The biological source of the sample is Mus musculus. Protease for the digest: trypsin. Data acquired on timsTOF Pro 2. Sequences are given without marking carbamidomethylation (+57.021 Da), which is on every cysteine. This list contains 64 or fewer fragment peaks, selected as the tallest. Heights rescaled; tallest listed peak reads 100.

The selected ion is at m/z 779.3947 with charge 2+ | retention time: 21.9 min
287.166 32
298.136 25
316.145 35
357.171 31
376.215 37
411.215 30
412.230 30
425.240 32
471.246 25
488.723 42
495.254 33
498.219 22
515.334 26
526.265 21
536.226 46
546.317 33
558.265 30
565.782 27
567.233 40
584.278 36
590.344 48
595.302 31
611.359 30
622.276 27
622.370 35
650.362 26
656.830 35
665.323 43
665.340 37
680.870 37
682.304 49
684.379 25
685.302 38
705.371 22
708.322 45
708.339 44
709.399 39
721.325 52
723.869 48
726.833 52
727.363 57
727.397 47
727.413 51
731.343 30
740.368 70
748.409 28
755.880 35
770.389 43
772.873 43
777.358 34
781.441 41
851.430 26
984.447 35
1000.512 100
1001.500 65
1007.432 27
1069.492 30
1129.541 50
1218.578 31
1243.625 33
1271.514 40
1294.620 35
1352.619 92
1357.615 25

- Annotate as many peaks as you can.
  y3 +TQK = 376.215, y5 +TL = 590.344, y6 +H = 727.413, y9 +N(+0.98)GT = 1000.512, y10 +E = 1129.541, y12^2 +SL = 665.340, b3 +DLS = 316.145, b10 = 1069.492, y6-H2O = 709.399, y12-NH3^2 = 656.830, b3-H2O = 298.136, prec-H2O^2 = 770.389

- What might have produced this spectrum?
  DLSLEN(+0.98)GTHTLTQK (95%)

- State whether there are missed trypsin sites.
  No.